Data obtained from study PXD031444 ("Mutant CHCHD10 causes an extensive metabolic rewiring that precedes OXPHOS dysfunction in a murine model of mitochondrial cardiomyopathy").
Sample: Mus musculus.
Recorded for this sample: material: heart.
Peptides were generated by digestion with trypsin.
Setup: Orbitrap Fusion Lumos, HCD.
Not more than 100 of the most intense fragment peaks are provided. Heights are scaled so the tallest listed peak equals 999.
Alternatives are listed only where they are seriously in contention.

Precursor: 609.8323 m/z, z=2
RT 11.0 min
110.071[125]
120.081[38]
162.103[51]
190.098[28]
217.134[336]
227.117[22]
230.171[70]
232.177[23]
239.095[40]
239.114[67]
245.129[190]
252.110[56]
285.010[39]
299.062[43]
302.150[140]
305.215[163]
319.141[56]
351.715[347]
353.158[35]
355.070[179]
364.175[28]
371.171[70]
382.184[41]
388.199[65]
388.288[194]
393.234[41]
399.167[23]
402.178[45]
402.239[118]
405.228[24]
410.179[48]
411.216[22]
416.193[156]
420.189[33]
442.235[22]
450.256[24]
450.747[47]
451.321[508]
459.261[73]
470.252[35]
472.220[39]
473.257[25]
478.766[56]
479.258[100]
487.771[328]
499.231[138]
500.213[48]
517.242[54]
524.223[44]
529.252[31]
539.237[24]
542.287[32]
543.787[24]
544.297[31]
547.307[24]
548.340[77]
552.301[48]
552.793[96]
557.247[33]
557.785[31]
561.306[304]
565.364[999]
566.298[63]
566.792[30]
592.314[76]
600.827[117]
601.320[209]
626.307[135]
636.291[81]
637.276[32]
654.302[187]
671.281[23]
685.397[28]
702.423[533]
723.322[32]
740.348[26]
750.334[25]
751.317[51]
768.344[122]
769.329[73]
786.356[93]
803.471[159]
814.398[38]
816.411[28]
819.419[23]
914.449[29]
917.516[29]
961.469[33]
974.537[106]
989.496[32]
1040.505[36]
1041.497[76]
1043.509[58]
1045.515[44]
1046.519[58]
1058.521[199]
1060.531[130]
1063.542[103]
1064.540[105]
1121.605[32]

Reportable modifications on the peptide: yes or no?
Yes, it is modified: a TMTpro tag on K8.

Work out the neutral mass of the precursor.
Multiplying (m/z − 1.00728) by 2 gives a neutral mass of 1217.650 Da.

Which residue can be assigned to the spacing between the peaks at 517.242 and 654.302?
Gap of 137.060 observed, consistent with residue mass 137.059 for histidine (H).

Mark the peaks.
* 110.071 = H immonium
* 120.081 = F immonium
* 217.134 = a2
* 227.117 = b2-H2O
* 239.114 = TH internal
* 245.129 = b2
* 252.110 = HN internal
* 302.150 = b3
* 305.215 = intact tag
* 319.141 = b6-NH3²⁺
* 353.158 = NTH internal
* 388.199 = a4
* 393.234 = y4-H2O²⁺
* 399.167 = b4-NH3
* 402.239 = y4²⁺
* 410.179 = GNTH internal
* 416.193 = b4
* 420.189 = FGNT internal
* 450.256 = y5-H2O²⁺
* 450.747 = y5-NH3²⁺
* 451.321 = y1
* 459.261 = y5²⁺
* 478.766 = y6-H2O²⁺
* 479.258 = y6-NH3²⁺
* 487.771 = y6²⁺
* 499.231 = b5-H2O
* 500.213 = b5-NH3
* 517.242 = b5
* 548.340 = y2-NH3
* 552.301 = y7-H2O²⁺
* 552.793 = y7-NH3²⁺
* 561.306 = y7²⁺
* 565.364 = y2
* 600.827 = precursor-H2O²⁺
* 601.320 = precursor-NH3²⁺
* 626.307 = a6
* 636.291 = b6-H2O
* 637.276 = b6-NH3
* 654.302 = b6
* 685.397 = y3-NH3
* 702.423 = y3
* 740.348 = a7
* 750.334 = b7-H2O
* 751.317 = b7-NH3
* 768.344 = b7
* 803.471 = y4
* 917.516 = y5
* 974.537 = y6
* 1121.605 = y7

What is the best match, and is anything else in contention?
PFGNTHNK(tmtpro)
Estimated confidence: 99%
Also possible: -

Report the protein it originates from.
Creatine kinase M-type (Ckm, P07310), residues 2 to 9.

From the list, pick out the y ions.
y1, y2, y3, y4, y5, y6 and y7.

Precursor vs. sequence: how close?
theoretical_mz=609.8312; error=+1.9 ppm.

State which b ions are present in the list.
b2, b3, b4, b5, b6 and b7.